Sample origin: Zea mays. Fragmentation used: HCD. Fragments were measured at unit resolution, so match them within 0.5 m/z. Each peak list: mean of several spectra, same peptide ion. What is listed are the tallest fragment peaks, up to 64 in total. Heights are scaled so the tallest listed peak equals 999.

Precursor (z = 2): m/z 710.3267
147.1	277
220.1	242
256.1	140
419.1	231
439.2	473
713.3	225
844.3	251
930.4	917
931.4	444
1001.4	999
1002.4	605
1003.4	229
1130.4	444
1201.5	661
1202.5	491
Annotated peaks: 147.1: y1 +K; 439.2: y3 +YE; 930.4: y8; 1001.4: y9 +A; 1130.4: y10 +E; 1201.5: y11 +A; 419.1: b4; 931.4: y8 M+1; 1002.4: y9 M+1; 1202.5: y11 M+1
Best match: AFAEASMTTAYEK
Chance of being right: 99%
Competing matches: nothing close
Calculated mass: 1418.6388 Da; Backbone bonds with an ion: 6 of 12; Order not fixed by the main ion series: A1-F2, S6-A10, Y11-E12